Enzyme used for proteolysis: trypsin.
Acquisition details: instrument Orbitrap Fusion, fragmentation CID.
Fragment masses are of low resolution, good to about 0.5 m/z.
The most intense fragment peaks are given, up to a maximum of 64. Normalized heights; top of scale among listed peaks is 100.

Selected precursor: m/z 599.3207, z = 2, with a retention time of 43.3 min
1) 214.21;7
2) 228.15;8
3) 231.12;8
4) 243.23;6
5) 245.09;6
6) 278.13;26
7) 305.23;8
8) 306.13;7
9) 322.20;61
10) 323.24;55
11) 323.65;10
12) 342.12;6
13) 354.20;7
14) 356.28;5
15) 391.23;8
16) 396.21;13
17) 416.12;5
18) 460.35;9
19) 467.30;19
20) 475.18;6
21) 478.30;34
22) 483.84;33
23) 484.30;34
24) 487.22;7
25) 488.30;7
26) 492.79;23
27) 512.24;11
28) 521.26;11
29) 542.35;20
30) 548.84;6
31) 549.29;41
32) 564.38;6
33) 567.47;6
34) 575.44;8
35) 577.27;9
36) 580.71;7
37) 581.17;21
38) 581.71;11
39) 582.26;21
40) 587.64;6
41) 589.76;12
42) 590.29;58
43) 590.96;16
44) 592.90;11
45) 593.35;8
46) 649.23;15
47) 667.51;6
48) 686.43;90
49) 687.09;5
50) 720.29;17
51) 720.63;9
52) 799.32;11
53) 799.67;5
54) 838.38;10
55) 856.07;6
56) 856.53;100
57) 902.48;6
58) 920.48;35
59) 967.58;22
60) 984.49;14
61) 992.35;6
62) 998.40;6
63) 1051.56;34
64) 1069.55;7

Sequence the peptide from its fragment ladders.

For the precursor at m/z 599.3207 in charge state 2+, the neutral mass is 1196.627 Da.

The y ions, taken from the C-terminus, build up from water plus a proton (19.018):
y2 278.13: +259.11 = possibly C(+57.02) + V, or K/Q + M (order not shown)
y3 391.23: +113.10 = L/I
y4 478.30: +87.07 = S
y5 549.29: +70.99 = A
y6 686.43: +137.14 = H
y7 799.32: +112.89 = L/I
y8 856.53: +57.21 = G
y9 984.49: +127.96 = K/Q
From the end of the y ladder to the whole peptide (MH+): 213.14 = possibly G + R, or N + V (order not shown)

b series from the N-terminal end, starting value H+ (1.007):
b? 214.21: +213.20 = possibly G + R, or N + V (order not shown)
b? 342.12: +127.91 = K/Q
b? 512.24: +170.12 = possibly A + V, or G + L/I (order not shown)
b? 649.23: +136.99 = H
b? 720.29: +71.06 = A
b? 920.48: +200.19 = possibly A + E, or L/I + S, or T + V (order not shown)
b? 1051.56: +131.08 = M
From the last b ion to the whole peptide (MH+, less water): 128.06 = K/Q

Combined: [gap 213.20](K/Q)GLHASLM(K/Q). These steps give only the mass of each gap. Mass does not tell L from I, so L stands for either.

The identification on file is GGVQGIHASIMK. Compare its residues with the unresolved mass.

GGV weighs 213.111, for the gap of 213.20.
Total: 1196.634 Da calculated, 1196.627 Da from the precursor.

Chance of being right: 99%
Matched peaks: 214.21 b3, 278.13 y2, 342.12 b4, 391.23 y3, 478.30 y4, 492.79 y9++, 512.24 b6, 542.35 y10++, 549.29 y5, 590.29 precursor-H2O++, 649.23 b7, 686.43 y6, 720.29 b8, 799.32 y7, 838.38 y8-H2O, 856.53 y8, 902.48 b10-H2O, 920.48 b10, 967.58 y9-NH3, 984.49 y9, 1051.56 b11